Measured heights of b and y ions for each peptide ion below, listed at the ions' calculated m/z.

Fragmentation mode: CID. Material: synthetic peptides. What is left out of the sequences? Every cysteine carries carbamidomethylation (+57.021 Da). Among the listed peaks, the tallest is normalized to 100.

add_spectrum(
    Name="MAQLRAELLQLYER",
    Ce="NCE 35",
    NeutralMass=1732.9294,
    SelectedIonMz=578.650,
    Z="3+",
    MZ=np.array([175.12,203.08,234.12,290.66,304.16,331.14,336.19,354.69,400.71,411.23,444.23,457.25,467.22,513.79,532.29,600.33,634.36,645.86,671.37,702.40,708.37,715.89,766.43,780.42,800.41,801.95,821.45,913.49,934.54,1026.58,1134.62,1154.64,1267.72]),
    int=np.array([9,4,3,1,13,7,1,14,5,18,7,40,93,81,2,7,100,14,3,23,71,19,50,7,14,24,15,33,6,14,1,3,1]),
    annotation=["y(1)","b(2)","y(3)^2+","y(4)^2+","y(2)","b(3)","b(6)^2+","y(5)^2+","b(7)^2+","y(6)^2+","b(4)","b(8)^2+","y(3)","b(9)^2+","y(8)^2+","b(5)","b(11)^2+","y(10)^2+","b(6)","y(11)^2+","y(5)","b(12)^2+","y(12)^2+","b(13)^2+","b(7)","y(13)^2+","y(6)","b(8)","y(7)","b(9)","y(9)","b(10)","b(11)"]
)

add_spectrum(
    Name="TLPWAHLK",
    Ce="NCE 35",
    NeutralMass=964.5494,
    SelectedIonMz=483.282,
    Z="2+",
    MZ=np.array([147.11,215.14,234.65,260.20,312.19,353.69,376.22,397.26,410.23,432.76,468.29,498.27,569.31,654.37,706.37,751.42,819.45,864.51]),
    int=np.array([1,6,1,1,1,1,100,1,1,1,1,1,1,1,1,34,1,1]),
    annotation=["y(1)","b(2)","y(4)^2+","y(2)","b(3)","b(6)^2+","y(6)^2+","y(3)","b(7)^2+","y(7)^2+","y(4)","b(4)","b(5)","y(5)","b(6)","y(6)","b(7)","y(7)"]
)

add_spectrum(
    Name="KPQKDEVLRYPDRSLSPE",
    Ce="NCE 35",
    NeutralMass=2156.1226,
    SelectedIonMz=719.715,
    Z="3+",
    MZ=np.array([226.15,245.11,299.17,332.15,354.21,402.20,413.23,445.23,450.72,482.31,532.26,532.26,547.82,597.34,610.31,629.35,666.85,688.36,726.38,735.39,780.90,803.39,813.44,825.45,838.42,856.96,900.44,902.47,913.50,938.53,957.02,966.49,1005.54,1015.02,1063.51,1094.63,1219.61,1257.69,1332.69,1354.75,1431.76,1469.77,1560.80,1675.83,1803.92]),
    int=np.array([3,5,1,1,2,1,1,1,1,1,1,1,3,6,4,2,3,20,5,5,25,1,1,1,27,1,10,38,1,1,2,29,2,100,6,1,1,1,1,1,1,1,1,1,1]),
    annotation=["b(2)","y(2)","b(5)^2+","y(3)","b(3)","y(7)^2+","b(7)^2+","y(4)","y(8)^2+","b(4)","y(9)^2+","y(5)","b(9)^2+","b(5)","y(10)^2+","b(10)^2+","y(11)^2+","y(6)","b(6)","b(12)^2+","y(13)^2+","y(7)","b(13)^2+","b(7)","y(14)^2+","b(14)^2+","y(8)","y(15)^2+","b(15)^2+","b(8)","b(16)^2+","y(16)^2+","b(17)^2+","y(17)^2+","y(9)","b(9)","y(10)","b(10)","y(11)","b(11)","y(12)","b(12)","y(13)","y(14)","y(15)"]
)

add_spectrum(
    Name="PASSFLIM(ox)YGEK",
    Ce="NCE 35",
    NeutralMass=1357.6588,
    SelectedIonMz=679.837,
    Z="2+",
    MZ=np.array([256.13,276.16,333.18,343.16,378.68,435.23,490.23,496.24,508.76,552.28,595.79,603.31,631.31,643.28,716.40,756.36,863.43,869.44,1016.51,1026.50,1083.52,1103.54,1190.58,1212.56,1261.61]),
    int=np.array([14,3,11,5,1,3,18,30,3,1,3,39,3,64,21,88,12,100,46,9,6,32,100,19,16]),
    annotation=["b(3)","y(2)","y(3)","b(4)","y(6)^2+","y(7)^2+","b(5)","y(4)","y(8)^2+","y(9)^2+","y(10)^2+","b(6)","y(11)^2+","y(5)","b(7)","y(6)","b(8)","y(7)","y(8)","b(9)","b(10)","y(9)","y(10)","b(11)","y(11)"]
)

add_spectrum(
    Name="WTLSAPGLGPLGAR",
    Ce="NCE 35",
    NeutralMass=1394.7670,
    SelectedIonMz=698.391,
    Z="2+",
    MZ=np.array([246.16,288.13,303.18,342.21,370.72,401.22,416.26,419.25,454.77,488.25,498.29,513.31,554.83,559.29,570.34,605.35,656.34,683.42,713.36,740.44,826.45,837.49,883.47,908.53,980.52,995.56,1093.60,1108.65,1150.63,1209.69,1221.66]),
    int=np.array([1,3,1,1,1,1,1,4,1,2,1,6,6,13,13,1,1,2,1,2,4,100,2,11,1,15,1,9,1,1,1]),
    annotation=["y(2)","b(2)","y(3)","y(7)^2+","y(8)^2+","b(3)","y(4)","y(9)^2+","y(10)^2+","b(4)","y(11)^2+","y(5)","y(12)^2+","b(5)","y(6)","y(13)^2+","b(6)","y(7)","b(7)","y(8)","b(8)","y(9)","b(9)","y(10)","b(10)","y(11)","b(11)","y(12)","b(12)","y(13)","b(13)"]
)

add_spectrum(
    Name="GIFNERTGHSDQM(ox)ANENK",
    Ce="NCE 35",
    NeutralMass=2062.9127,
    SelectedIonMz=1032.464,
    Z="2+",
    MZ=np.array([390.20,432.22,504.24,506.75,550.27,561.27,575.28,595.25,607.78,674.28,717.37,722.31,745.33,752.33,816.86,818.42,837.87,850.37,873.88,875.44,902.39,947.41,959.41,965.40,1003.95,1012.50,1052.43,1099.53,1189.49,1214.55,1246.51,1342.61,1347.56,1489.65,1503.66,1560.69,1803.77]),
    int=np.array([1,1,5,1,2,2,8,2,1,1,10,3,3,6,5,12,2,35,7,13,22,21,31,13,2,20,4,9,4,100,5,16,7,8,2,3,6]),
    annotation=["y(3)","b(4)","y(4)","b(9)^2+","b(10)^2+","b(5)","y(5)","y(10)^2+","b(11)^2+","y(12)^2+","b(6)","y(6)","b(13)^2+","y(13)^2+","y(14)^2+","b(7)","b(15)^2+","y(7)","y(15)^2+","b(8)","b(16)^2+","y(16)^2+","b(17)^2+","y(8)","y(17)^2+","b(9)","y(9)","b(10)","y(10)","b(11)","y(11)","b(12)","y(12)","b(13)","y(13)","b(14)","b(16)"]
)

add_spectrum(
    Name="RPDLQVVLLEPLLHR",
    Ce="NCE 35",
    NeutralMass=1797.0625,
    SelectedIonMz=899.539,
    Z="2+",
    MZ=np.array([254.16,312.18,369.19,404.74,425.26,461.28,482.27,538.35,545.34,582.34,594.88,610.33,635.40,687.41,709.40,715.45,743.95,764.44,808.47,812.48,821.49,877.53,921.55,990.61,1034.64,1089.68,1163.68,1188.75,1260.73,1316.80,1373.82,1429.89,1486.90,1544.92,1623.96,1641.97]),
    int=np.array([2,3,23,1,3,4,5,1,1,6,1,4,100,2,7,4,3,53,12,12,11,55,11,9,11,19,95,9,2,11,7,71,13,34,31,11]),
    annotation=["b(2)","y(2)","b(3)","b(7)^2+","y(3)","b(8)^2+","b(4)","y(4)","y(9)^2+","b(10)^2+","y(10)^2+","b(5)","y(5)","b(12)^2+","b(6)","y(12)^2+","b(13)^2+","y(6)","b(7)","b(14)^2+","y(14)^2+","y(7)","b(8)","y(8)","b(9)","y(9)","b(10)","y(10)","b(11)","y(11)","b(12)","y(12)","b(13)","y(13)","b(14)","y(14)"]
)

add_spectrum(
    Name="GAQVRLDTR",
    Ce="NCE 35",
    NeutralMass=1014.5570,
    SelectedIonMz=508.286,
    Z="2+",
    MZ=np.array([175.12,257.12,276.17,313.19,330.69,356.19,370.71,391.19,444.26,479.78,504.28,512.29,625.38,660.38,740.40,759.45,841.45,887.51]),
    int=np.array([3,1,78,1,1,1,1,1,3,2,1,1,1,1,100,1,1,1]),
    annotation=["y(1)","b(3)","y(2)","b(6)^2+","y(5)^2+","b(4)","b(7)^2+","y(3)","y(7)^2+","y(8)^2+","y(4)","b(5)","b(6)","y(5)","b(7)","y(6)","b(8)","y(7)"]
)

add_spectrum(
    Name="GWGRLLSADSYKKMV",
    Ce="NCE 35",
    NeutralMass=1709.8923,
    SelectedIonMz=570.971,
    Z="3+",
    MZ=np.array([189.11,229.12,244.11,249.13,253.16,301.13,334.69,342.20,377.22,378.21,421.24,457.23,471.24,478.75,505.32,514.76,522.27,571.30,603.80,668.38,683.40,705.89,731.89,734.40,755.41,770.43,797.41,827.44,841.47,870.44,941.48,956.49,1028.51,1043.53,1206.59,1334.69]),
    int=np.array([2,4,23,5,3,3,6,7,13,45,10,24,52,17,28,25,23,1,4,14,35,3,63,50,15,14,100,3,18,14,5,34,5,8,5,1]),
    annotation=["y(3)^2+","b(4)^2+","b(2)","y(2)","y(4)^2+","b(3)","y(5)^2+","b(6)^2+","y(3)","y(6)^2+","b(8)^2+","b(4)","y(8)^2+","b(9)^2+","y(4)","y(9)^2+","b(10)^2+","y(10)^2+","b(11)^2+","y(5)","b(6)","y(12)^2+","b(13)^2+","y(13)^2+","y(6)","b(7)","b(14)^2+","y(14)^2+","b(8)","y(7)","y(8)","b(9)","y(9)","b(10)","b(11)","b(12)"]
)

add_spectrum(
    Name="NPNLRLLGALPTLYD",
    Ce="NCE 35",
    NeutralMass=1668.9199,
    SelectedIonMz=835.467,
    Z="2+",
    MZ=np.array([297.11,326.15,410.19,411.25,439.23,475.28,511.24,531.82,580.35,595.33,608.29,616.36,630.87,687.42,708.42,721.38,729.92,768.95,778.45,792.41,821.50,849.44,878.52,949.56,962.52,1062.64,1075.60,1159.69,1231.70,1260.74,1344.79,1373.83,1458.83]),
    int=np.array([2,1,2,1,1,6,1,2,1,3,76,1,10,18,4,36,1,36,9,6,19,6,8,42,3,100,3,1,3,4,3,5,1]),
    annotation=["y(2)","b(3)","y(3)","b(7)^2+","b(4)","b(9)^2+","y(4)","b(10)^2+","b(11)^2+","b(5)","y(5)","y(11)^2+","b(12)^2+","b(13)^2+","b(6)","y(6)","y(13)^2+","b(14)^2+","y(14)^2+","y(7)","b(7)","y(8)","b(8)","b(9)","y(9)","b(10)","y(10)","b(11)","y(11)","b(12)","y(12)","b(13)","y(13)"]
)

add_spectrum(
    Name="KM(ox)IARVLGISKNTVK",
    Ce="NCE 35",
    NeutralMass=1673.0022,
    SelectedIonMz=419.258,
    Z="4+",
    MZ=np.array([147.11,174.12,195.11,197.13,206.12,226.14,231.14,239.15,246.18,276.84,282.84,295.19,308.68,338.70,347.23,353.56,358.22,362.55,395.25,405.25,405.59,423.76,429.27,443.27,443.27,460.26,461.27,466.96,476.95,480.30,499.81,515.98,529.83,543.33,589.37,607.38,607.88,616.36,643.40,664.40,676.40,699.94,715.43,773.46,789.48,828.51,846.50,885.53,959.59,998.62,1085.65]),
    int=np.array([13,1,1,1,1,1,3,1,3,2,1,4,2,15,9,1,2,1,22,8,8,4,5,22,22,2,38,23,15,10,21,100,9,12,8,10,8,1,5,4,9,3,1,1,1,1,1,1,1,1,1]),
    annotation=["y(1)","y(3)^2+","b(3)^2+","y(5)^3+","b(5)^3+","y(6)^3+","y(4)^2+","b(6)^3+","y(2)","b(7)^3+","y(8)^3+","y(5)^2+","b(5)^2+","y(6)^2+","y(3)","y(10)^3+","b(6)^2+","b(10)^3+","y(7)^2+","b(11)^3+","y(11)^3+","y(8)^2+","y(12)^3+","b(12)^3+","b(8)^2+","b(4)","y(4)","y(13)^3+","b(13)^3+","y(9)^2+","b(9)^2+","y(14)^3+","y(10)^2+","b(10)^2+","y(5)","b(11)^2+","y(11)^2+","b(5)","y(12)^2+","b(12)^2+","y(6)","y(13)^2+","b(6)","y(14)^2+","y(7)","b(7)","y(8)","b(8)","y(9)","b(9)","b(10)"]
)

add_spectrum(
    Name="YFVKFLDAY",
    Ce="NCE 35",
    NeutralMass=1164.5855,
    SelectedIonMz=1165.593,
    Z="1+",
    MZ=np.array([368.15,410.21,481.23,538.30,628.30,685.37,756.39,798.45,855.46,913.48,984.52,1002.53]),
    int=np.array([1,5,1,6,2,22,19,38,11,68,100,4]),
    annotation=["y(3)","b(3)","y(4)","b(4)","y(5)","b(5)","y(6)","b(6)","y(7)","b(7)","b(8)","y(8)"]
)

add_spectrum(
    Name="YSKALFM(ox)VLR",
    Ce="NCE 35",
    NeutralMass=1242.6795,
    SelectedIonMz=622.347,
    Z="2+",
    MZ=np.array([175.12,251.10,282.16,288.20,341.19,379.20,387.27,429.21,433.25,450.23,478.75,497.30,534.31,535.29,540.82,563.32,681.38,710.39,794.46,857.42,865.50,956.49,993.59,1069.58,1080.62]),
    int=np.array([1,4,1,5,1,13,6,1,4,28,1,98,18,8,38,25,63,9,76,3,100,4,9,8,1]),
    annotation=["y(1)","b(2)","b(5)^2+","y(2)","y(5)^2+","b(3)","y(3)","b(7)^2+","y(7)^2+","b(4)","b(8)^2+","y(8)^2+","y(4)","b(9)^2+","y(9)^2+","b(5)","y(5)","b(6)","y(6)","b(7)","y(7)","b(8)","y(8)","b(9)","y(9)"]
)

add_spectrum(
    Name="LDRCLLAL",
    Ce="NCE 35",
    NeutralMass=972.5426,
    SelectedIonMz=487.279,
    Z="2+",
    MZ=np.array([203.14,229.12,273.13,316.22,329.67,373.22,385.22,386.21,421.73,429.31,430.74,545.25,589.34,658.33,745.44,771.42,842.46,860.47]),
    int=np.array([28,7,1,4,1,3,4,11,100,3,12,3,1,12,8,60,36,2]),
    annotation=["y(2)","b(2)","b(4)^2+","y(3)","b(5)^2+","y(6)^2+","b(3)","b(6)^2+","b(7)^2+","y(4)","y(7)^2+","b(4)","y(5)","b(5)","y(6)","b(6)","b(7)","y(7)"]
)